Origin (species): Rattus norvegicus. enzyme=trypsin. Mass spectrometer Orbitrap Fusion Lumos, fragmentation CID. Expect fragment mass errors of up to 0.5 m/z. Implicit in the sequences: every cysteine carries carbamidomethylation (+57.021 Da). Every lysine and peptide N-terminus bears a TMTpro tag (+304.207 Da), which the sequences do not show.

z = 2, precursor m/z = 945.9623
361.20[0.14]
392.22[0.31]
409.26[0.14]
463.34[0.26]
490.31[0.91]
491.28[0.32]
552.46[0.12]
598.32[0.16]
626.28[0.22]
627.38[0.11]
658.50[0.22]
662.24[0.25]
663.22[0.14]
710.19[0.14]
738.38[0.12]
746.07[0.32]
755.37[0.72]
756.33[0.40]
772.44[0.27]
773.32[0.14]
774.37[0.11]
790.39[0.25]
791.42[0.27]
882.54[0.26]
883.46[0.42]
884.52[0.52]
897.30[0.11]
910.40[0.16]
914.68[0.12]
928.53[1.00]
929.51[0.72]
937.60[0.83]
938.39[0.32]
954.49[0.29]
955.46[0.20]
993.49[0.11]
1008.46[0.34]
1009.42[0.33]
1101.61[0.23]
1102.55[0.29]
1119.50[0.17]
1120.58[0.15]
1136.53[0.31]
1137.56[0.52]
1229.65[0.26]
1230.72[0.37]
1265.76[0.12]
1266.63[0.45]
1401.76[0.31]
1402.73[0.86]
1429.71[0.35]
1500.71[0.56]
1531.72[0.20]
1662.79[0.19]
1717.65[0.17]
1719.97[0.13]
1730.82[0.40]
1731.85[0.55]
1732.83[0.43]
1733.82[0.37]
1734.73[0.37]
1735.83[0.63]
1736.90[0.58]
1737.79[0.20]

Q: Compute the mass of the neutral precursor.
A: Evaluating 2 × (m/z − 1.00728) gives 1889.910 Da.

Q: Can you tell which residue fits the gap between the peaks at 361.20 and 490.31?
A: They sit 129.11 apart, and that matches glutamate (E) (residue mass 129.04).

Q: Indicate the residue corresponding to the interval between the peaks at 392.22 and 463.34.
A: Difference 71.12, in line with alanine (A) (residue mass 71.04).

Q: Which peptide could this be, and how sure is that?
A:
#1 SAYEQAFQGDESVR 0.99

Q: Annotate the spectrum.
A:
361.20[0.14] [y3]
392.22[0.31] [b1]
409.26[0.14] [?]
463.34[0.26] [b2]
490.31[0.91] [y4]
491.28[0.32] [y4 iso1]
552.46[0.12] [?]
598.32[0.16] [a3]
626.28[0.22] [b3]
627.38[0.11] [b3 iso1]
658.50[0.22] [?]
662.24[0.25] [y6]
663.22[0.14] [y6 iso1]
710.19[0.14] [?]
738.38[0.12] [b4-17]
746.07[0.32] [?]
755.37[0.72] [b4]
756.33[0.40] [b4 iso1]
772.44[0.27] [y7-18]
773.32[0.14] [?]
774.37[0.11] [?]
790.39[0.25] [y7]
791.42[0.27] [?]
882.54[0.26] [?]
883.46[0.42] [b5]
884.52[0.52] [?]
897.30[0.11] [?]
910.40[0.16] [?]
914.68[0.12] [?]
928.53[1.00] [?]
929.51[0.72] [?]
937.60[0.83] [?]
938.39[0.32] [?]
954.49[0.29] [b6]
955.46[0.20] [b6 iso1]
993.49[0.11] [?]
1008.46[0.34] [y9]
1009.42[0.33] [?]
1101.61[0.23] [b7]
1102.55[0.29] [?]
1119.50[0.17] [y10-17]
1120.58[0.15] [y10-17 iso1]
1136.53[0.31] [y10]
1137.56[0.52] [?]
1229.65[0.26] [b8]
1230.72[0.37] [?]
1265.76[0.12] [y11]
1266.63[0.45] [?]
1401.76[0.31] [b10]
1402.73[0.86] [?]
1429.71[0.35] [?]
1500.71[0.56] [?]
1531.72[0.20] [?]
1662.79[0.19] [?]
1717.65[0.17] [?]
1719.97[0.13] [?]
1730.82[0.40] [?]
1731.85[0.55] [?]
1732.83[0.43] [?]
1733.82[0.37] [?]
1734.73[0.37] [?]
1735.83[0.63] [?]
1736.90[0.58] [?]
1737.79[0.20] [?]

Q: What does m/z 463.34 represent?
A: m/z 463.34 is identified as b2, representing the first 2 residues (SA), charge 1+.